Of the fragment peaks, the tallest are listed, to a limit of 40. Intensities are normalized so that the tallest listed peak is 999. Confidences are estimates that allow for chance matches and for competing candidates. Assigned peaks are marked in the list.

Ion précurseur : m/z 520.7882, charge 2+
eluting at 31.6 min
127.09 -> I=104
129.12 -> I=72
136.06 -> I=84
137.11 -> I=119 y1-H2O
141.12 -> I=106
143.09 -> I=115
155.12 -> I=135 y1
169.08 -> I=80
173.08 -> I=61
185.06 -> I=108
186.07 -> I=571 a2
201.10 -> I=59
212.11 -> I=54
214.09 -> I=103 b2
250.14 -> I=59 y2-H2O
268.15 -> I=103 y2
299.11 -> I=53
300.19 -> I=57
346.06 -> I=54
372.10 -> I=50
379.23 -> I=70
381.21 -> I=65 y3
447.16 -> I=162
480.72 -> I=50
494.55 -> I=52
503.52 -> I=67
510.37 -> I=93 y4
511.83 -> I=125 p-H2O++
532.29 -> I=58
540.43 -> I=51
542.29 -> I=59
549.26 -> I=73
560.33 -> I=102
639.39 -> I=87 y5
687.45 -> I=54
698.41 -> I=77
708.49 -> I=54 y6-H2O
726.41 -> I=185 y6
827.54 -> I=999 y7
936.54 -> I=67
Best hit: NVTSEEILK(+8)
Estimated probability: 0.99
Intensity explained: 57%
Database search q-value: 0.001
Protein match: DNA-directed RNA polymerase I subunit RPA49 (POLR1E, Q9GZS1)
Location: 237-245
Taxon: Homo sapiens
Measured neutral mass: 1039.562 Da

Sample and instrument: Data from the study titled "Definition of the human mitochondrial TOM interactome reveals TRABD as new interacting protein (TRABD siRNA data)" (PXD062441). The sample originates from Homo sapiens. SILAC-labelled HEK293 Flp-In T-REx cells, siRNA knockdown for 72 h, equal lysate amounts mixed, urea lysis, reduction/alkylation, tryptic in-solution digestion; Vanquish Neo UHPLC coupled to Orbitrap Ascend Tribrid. Recorded for this sample: strain: HEK293 Flp-In T-REx; material: whole cell lysate; medium: SILAC DMEM high glucose with 10% dialyzed FBS; time: 72 h after siRNA transfection; silac mix: TRABD siRNA versus non-targeting siRNA. Proteins were subjected to digestion with trypsin. Run on Orbitrap Ascend, fragmented with HCD. Expect fragment mass errors of up to 0.5 m/z.